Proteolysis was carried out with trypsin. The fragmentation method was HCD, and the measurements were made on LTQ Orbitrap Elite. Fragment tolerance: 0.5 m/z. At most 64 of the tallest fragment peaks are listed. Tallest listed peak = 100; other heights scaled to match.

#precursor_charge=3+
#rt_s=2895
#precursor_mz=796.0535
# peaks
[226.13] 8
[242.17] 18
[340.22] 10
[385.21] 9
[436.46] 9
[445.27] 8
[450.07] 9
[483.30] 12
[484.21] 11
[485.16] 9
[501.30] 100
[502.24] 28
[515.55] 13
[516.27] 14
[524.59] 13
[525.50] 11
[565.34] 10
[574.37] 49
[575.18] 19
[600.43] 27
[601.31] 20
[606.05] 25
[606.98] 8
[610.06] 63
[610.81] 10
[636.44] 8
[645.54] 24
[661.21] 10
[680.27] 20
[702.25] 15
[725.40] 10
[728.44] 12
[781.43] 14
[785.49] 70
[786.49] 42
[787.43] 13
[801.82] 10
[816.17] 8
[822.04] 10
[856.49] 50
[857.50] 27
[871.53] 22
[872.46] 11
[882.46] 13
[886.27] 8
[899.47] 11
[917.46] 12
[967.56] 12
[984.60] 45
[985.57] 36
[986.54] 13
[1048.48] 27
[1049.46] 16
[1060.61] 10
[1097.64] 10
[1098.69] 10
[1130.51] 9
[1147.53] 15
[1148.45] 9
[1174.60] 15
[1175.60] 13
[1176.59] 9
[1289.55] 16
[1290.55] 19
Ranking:
1. QDPEW[+31.9898]QTMVAALQAGQVPTQR | low
Measured neutral mass: 2385.139 Da
Identified fragments: 501.30 = y4, 600.43 = y5, 728.44 = y6, 785.49 = y7, 856.49 = y8, 984.60 = y9, 1097.64 = y10, 917.46 = b7, 1048.48 = b8, 1147.53 = b9, 574.37 = b9 2+, 610.06 = b10 2+, 1289.55 = b11, 645.54 = b11 2+, 483.30 = y4-H2O, 967.56 = y9-NH3, 226.13 = b2-H2O, 899.47 = b7-H2O, 1130.51 = b9-NH3, 636.44 = b11-H2O 2+, 502.24 = y4 M+1, 786.49 = y7 M+1, 857.50 = y8 M+1, 985.57 = y9 M+1, 1049.46 = b8 M+1, 1148.45 = b9 M+1